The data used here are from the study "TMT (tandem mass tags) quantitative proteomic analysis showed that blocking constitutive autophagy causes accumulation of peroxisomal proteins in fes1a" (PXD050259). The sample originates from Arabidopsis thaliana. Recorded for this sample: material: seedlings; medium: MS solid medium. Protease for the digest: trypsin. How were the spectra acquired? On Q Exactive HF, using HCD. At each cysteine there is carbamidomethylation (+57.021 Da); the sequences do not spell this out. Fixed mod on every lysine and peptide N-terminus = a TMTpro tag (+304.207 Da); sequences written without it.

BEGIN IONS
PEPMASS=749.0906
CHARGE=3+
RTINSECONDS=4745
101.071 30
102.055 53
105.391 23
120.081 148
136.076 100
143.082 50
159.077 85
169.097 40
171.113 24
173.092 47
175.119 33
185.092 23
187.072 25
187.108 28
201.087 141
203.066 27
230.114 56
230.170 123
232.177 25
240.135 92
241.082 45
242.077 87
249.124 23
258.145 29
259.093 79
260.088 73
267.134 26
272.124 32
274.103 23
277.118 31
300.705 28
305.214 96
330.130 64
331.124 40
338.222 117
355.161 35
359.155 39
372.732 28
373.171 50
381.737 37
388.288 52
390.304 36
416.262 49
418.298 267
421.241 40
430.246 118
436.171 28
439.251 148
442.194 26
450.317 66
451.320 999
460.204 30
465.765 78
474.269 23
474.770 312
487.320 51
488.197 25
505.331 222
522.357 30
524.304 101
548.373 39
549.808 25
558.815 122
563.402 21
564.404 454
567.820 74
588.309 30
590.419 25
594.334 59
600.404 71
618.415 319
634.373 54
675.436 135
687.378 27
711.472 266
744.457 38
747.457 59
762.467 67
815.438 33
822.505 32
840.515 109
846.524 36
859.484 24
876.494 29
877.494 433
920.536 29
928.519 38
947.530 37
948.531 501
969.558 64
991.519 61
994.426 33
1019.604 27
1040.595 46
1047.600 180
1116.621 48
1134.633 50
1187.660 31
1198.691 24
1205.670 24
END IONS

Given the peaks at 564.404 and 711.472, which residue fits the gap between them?
Gap 147.068: phenylalanine (F), residue mass 147.068.

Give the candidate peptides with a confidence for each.
ISIGSDAVSAAEEFIK, probability 0.99

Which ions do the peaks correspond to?
451.320 y1 +K, 564.404 y2 +I, 711.472 y3 +F, 840.515 y4 +E, 969.558 y5 +E, 1040.595 y6 +A, 418.298 b1 +I, 505.331 b2 +S, 618.415 b3 +I, 675.436 b4 +G, 762.467 b5 +S, 877.494 b6 +D, 948.531 b7 +A, 1047.600 b8 +V, 1134.633 b9 +S, 1205.670 b10 +A, 822.505 y4-H2O, 487.320 b2-H2O, 600.404 b3-H2O, 744.457 b5-H2O, 859.484 b6-H2O, 1116.621 b9-H2O, 1187.660 b10-H2O, 390.304 a1, 590.419 a3, 920.536 a7, 1019.604 a8, 143.082 int AA, 159.077 int SA, 169.097 int VS-H2O, 171.113 int IG, 173.092 int AE-CO, 187.072 int DA, 187.108 int VS, 201.087 int AE, 203.066 int SD, 230.114 int SAA, 240.135 int SIG-H2O, 241.082 int EE-H2O, 242.077 int GSD-H2O, 249.124 int EF-CO, 258.145 int SIG, 259.093 int EE, 260.088 int GSD, 272.124 int AAE, 274.103 int SDA, 277.118 int EF, 330.130 int AEE, 331.124 int GSDA, 359.155 int SAAE, 373.171 int IGSD, 102.055 imm. E, 120.081 imm. F, 305.214 cleaved tag
Likely co-fragmented peptide: EVTIVNTGTVLQVGDGIAR (3+), giving 175.119 y1, 416.262 y4, 588.309 y6, 634.373 b3, 687.378 y7, 747.457 b4, 815.438 y8, 846.524 b5, 928.519 y9